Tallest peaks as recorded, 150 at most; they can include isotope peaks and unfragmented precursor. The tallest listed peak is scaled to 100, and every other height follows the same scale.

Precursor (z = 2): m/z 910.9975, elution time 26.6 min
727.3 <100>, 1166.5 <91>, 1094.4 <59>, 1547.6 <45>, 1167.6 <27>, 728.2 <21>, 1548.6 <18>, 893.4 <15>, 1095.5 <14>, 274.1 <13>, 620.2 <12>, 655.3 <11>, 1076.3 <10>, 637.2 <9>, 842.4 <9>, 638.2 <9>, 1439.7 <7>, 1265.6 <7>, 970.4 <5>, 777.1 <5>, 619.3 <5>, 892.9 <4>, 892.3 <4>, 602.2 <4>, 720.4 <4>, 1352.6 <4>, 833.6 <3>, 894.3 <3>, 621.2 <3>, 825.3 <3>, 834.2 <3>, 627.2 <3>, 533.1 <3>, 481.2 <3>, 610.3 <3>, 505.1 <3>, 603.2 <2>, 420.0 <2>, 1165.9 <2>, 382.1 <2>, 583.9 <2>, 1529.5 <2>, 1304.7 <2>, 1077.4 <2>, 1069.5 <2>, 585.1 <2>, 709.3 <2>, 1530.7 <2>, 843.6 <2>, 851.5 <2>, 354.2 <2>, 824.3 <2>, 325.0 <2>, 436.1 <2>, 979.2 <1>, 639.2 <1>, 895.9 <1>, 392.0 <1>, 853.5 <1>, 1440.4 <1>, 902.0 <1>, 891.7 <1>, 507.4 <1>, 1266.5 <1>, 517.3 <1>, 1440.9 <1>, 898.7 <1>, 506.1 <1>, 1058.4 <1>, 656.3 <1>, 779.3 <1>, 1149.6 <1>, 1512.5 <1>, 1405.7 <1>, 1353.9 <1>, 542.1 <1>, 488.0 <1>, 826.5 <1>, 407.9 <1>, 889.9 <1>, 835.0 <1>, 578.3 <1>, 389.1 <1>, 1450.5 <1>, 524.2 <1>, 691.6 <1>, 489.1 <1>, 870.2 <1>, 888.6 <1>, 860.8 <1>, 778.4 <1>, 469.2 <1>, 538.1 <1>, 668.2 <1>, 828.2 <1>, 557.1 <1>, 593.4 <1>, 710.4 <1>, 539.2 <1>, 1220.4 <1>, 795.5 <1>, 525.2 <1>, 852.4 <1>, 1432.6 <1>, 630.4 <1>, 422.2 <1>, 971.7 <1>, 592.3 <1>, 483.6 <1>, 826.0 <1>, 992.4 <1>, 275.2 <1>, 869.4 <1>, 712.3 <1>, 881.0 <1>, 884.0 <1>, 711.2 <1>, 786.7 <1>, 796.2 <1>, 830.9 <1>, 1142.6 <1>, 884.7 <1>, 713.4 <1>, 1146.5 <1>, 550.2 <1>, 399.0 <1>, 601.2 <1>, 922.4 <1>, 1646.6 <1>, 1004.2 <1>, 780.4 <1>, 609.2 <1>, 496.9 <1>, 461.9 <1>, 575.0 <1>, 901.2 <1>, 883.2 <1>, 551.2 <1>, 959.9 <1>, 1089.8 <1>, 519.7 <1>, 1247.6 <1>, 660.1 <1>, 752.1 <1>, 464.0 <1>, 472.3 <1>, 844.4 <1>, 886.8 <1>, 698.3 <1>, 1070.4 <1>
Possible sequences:
* GPNISSVPVKDPLGADVR: very high
Mods: none
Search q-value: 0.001
Protein match: Aconitase (can, Q9HMF1)
Residues whose order the peaks leave open: G1-N3, P8-V9, P12-L13, G14-D16, V17-R18
Annotation: 274.1 -> y2 | 382.1 -> b4 | 583.9 -> y11²⁺ | 627.2 -> a7 | 637.2 -> b7-H2O | 655.3 -> b7 | 656.3 -> b7+i | 720.4 -> y14²⁺ | 727.3 -> y7 | 728.2 -> y7+i | 777.1 -> y15²⁺ | 825.3 -> y8-NH3 | 834.2 -> b9-NH3 | 835.0 -> b9-NH3+i | 842.4 -> y8 | 970.4 -> y9 | 1076.3 -> b11-H2O | 1094.4 -> b11 | 1095.5 -> b11+i | 1166.5 -> y11 | 1167.6 -> y11+i | 1265.6 -> y12 | 1266.5 -> y12+i | 1304.7 -> b13 | 1352.6 -> y13 | 1439.7 -> y14 | 1547.6 -> b16 | 1548.6 -> b16+i

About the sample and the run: Organisms in this study: Halobacterium salinarum and Homo sapiens. The sample: strain: NRC-1; material: gas vesicle-depleted cell lysate; medium: complex Halobacterium medium with trace metals (CM+). The sample was digested using trypsin. Run on LTQ Orbitrap, fragmented with CID. MS2 resolution: low (0.5 m/z tolerance).